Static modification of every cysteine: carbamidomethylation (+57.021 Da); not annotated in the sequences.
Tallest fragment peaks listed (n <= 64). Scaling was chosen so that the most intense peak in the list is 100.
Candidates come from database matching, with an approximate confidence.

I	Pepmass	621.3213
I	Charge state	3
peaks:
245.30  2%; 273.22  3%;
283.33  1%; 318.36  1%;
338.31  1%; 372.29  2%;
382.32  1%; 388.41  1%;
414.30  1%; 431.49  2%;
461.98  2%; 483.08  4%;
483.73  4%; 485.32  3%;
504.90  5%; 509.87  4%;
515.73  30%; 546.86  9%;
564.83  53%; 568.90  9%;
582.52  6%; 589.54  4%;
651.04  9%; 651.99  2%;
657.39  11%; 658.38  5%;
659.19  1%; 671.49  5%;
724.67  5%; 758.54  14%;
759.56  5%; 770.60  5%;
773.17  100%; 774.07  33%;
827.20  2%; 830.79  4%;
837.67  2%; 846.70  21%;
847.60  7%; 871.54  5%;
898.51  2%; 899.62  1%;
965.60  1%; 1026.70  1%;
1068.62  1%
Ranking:
#1 GLFPFHHQQIGYVYR - confident, 99%
Monoisotopic mass: 1860.9424 Da
Error: -0.2 ppm
Share of listed intensity explained: 66%
Measured neutral mass: 1860.942 Da
Stretches of unproven order: G1-L2, H7-Q8, G11-R15
Ions assigned: 483.08 = b8^2+, 515.73 = y12^3+, 546.86 = b9^2+, 564.83 = y13^3+, 582.52 = y9^2+, 651.04 = y10^2+, 657.39 = y5, 658.38 = y5 M+1, 724.67 = y11^2+, 770.60 = y6, 773.17 = y12^2+, 846.70 = y13^2+, 898.51 = y7

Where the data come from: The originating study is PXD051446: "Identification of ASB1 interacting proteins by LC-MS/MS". Sample: Mus musculus. Conditions of this sample: material: testis; treatment: anti-ASB1 immunoprecipitation; extract: immunoprecipitate, in-gel tryptic digest. Proteolysis was carried out with trypsin. The instrument was LTQ Orbitrap Velos. Fragment masses are of low resolution, good to about 0.5 m/z.